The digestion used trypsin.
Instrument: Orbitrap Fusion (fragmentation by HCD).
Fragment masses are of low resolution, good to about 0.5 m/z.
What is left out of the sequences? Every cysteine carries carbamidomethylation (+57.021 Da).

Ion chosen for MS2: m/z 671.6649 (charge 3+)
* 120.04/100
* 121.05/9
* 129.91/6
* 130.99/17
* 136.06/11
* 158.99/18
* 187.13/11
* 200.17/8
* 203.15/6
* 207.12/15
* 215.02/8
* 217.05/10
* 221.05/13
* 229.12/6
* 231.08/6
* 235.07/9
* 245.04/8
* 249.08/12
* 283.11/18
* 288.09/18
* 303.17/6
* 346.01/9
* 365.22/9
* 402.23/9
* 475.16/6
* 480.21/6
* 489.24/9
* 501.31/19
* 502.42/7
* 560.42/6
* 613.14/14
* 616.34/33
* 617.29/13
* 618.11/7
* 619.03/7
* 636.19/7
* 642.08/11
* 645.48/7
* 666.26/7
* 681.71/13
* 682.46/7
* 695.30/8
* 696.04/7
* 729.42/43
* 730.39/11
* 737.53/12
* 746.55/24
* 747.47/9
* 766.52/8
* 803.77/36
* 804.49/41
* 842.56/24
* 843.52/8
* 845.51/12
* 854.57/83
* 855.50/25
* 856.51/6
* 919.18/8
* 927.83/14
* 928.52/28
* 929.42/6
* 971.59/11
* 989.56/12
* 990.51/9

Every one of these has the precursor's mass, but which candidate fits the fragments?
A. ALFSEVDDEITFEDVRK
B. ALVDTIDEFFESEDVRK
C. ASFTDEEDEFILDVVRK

Best fit: C
Ion matches (b and y): 3 for A, 4 for B and 15 for C.

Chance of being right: 99%
Peak labels: {"immonium F": 120.04, "a2": 130.99, "b2": 158.99, "b3-H2O": 288.09, "y2": 303.17, "y6++": 365.22, "y3": 402.23, "y4": 501.31, "y4 isotope": 502.42, "y5": 616.34, "y11++": 681.71, "y6": 729.42, "y6 isotope": 730.39, "y12-H2O++": 737.53, "y12++": 746.55, "y13++": 803.77, "y7": 842.56, "y7 isotope": 843.52, "y14-H2O++": 845.51, "y14++": 854.57, "y15++": 927.83, "y16++ or y8-H2O": 971.59, "y8": 989.56, "y8 isotope": 990.51}